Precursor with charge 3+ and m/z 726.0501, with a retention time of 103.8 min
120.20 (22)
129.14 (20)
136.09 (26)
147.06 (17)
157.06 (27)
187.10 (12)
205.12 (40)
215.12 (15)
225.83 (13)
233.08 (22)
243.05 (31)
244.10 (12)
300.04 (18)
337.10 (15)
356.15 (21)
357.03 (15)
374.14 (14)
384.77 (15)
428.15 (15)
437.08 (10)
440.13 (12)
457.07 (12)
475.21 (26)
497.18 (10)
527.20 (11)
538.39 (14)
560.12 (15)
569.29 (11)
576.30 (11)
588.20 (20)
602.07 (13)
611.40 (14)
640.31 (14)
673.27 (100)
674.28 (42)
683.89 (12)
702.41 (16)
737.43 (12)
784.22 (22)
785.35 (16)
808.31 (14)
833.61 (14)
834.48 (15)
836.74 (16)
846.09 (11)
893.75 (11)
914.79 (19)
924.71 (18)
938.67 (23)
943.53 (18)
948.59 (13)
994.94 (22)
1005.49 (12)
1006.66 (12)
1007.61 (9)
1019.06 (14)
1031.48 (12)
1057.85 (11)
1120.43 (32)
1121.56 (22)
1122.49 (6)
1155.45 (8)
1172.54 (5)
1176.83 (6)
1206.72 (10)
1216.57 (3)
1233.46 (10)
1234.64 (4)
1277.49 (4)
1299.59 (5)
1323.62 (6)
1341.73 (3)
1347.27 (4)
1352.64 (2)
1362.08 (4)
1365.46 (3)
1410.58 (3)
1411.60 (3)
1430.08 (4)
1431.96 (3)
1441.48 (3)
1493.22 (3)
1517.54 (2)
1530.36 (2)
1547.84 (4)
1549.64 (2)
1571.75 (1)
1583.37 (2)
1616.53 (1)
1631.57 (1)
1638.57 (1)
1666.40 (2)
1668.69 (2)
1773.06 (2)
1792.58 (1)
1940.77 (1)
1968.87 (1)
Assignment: TMLELLNQLDGFQPTTQVK
Certainty: very high
Other candidates: none
Mods: none
Chemical formula: C96H158N24O31S
Theoretical neutral mass: 2175.1246 Da
Precursor mass error: +1.8 ppm
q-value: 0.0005
Measured neutral mass: 2175.128 Da
Residues the ladder does not order: T1-M2, L3-L5, L6-Q8, F12-Q13, Q17-V18
Annotation:
  673.27 y6
  674.28 y6 isotope
  205.12 a2
  1120.43 y10
  475.21 y4 or b4
  233.08 b2
  1121.56 y10 isotope
  356.15 y3-H2O
  588.20 b5
  129.14 y1-H2O
  943.53 b8
  147.06 y1
  215.12 b2-H2O
  337.10 y6++
  374.14 y3
  948.59 y8
  1006.66 b18-H2O++
  1005.49 y9
  457.07 b4-H2O
  576.30 y5
  1233.46 y11
  1234.64 y11 isotope
  1216.57 y11-NH3

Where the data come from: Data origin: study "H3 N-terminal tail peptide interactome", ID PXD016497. Species: Xenopus laevis. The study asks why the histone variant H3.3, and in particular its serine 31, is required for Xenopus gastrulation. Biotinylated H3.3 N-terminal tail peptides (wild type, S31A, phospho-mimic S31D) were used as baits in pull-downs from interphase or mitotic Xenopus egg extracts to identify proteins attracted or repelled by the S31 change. The sample: material: egg extract; extract: biotinylated H3.3 N-terminal tail peptide pull-down, streptavidin beads. Protease: trypsin. MS instrument: Orbitrap Fusion | fragmentation: HCD. Fragment tolerance: 0.5 m/z.